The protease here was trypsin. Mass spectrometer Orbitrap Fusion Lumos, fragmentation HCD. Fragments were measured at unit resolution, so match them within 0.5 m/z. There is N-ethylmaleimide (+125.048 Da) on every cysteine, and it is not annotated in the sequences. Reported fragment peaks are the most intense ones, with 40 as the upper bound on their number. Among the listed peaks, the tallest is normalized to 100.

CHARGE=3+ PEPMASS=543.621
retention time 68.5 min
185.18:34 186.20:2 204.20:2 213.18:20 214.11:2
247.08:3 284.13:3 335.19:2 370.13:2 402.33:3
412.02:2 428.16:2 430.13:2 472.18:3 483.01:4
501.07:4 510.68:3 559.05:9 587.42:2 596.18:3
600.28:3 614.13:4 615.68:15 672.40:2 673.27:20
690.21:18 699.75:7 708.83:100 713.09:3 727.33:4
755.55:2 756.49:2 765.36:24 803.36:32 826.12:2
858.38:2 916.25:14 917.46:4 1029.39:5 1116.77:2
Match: VLADGGSLIIMSHMGK [99%]
Theoretical neutral mass: 1627.8426 Da
Share of listed intensity explained: 86%
Precursor neutral mass: 1627.841 Da
Residues whose order the peaks leave open: G5-S7, M11-S12, G15-K16
Fragment assignments:
185.18:34[a2] 186.20:2[n/a] 204.20:2[y2] 213.18:20[b2] 214.11:2[n/a]
247.08:3[n/a] 284.13:3[b3] 335.19:2[y3] 370.13:2[n/a] 402.33:3[y7 2+]
412.02:2[n/a] 428.16:2[n/a] 430.13:2[n/a] 472.18:3[y4] 483.01:4[n/a]
501.07:4[n/a] 510.68:3[y15 3+] 559.05:9[y5 or y10 2+] 587.42:2[n/a] 596.18:3[n/a]
600.28:3[b7] 614.13:4[n/a] 615.68:15[y12 2+] 672.40:2[n/a] 673.27:20[y13 2+ or y6-NH3]
690.21:18[y6] 699.75:7[y14-H2O 2+] 708.83:100[y14 2+] 713.09:3[n/a] 727.33:4[n/a]
755.55:2[n/a] 756.49:2[n/a] 765.36:24[y15 2+] 803.36:32[y7] 826.12:2[n/a]
858.38:2[n/a] 916.25:14[y8] 917.46:4[n/a] 1029.39:5[y9] 1116.77:2[n/a]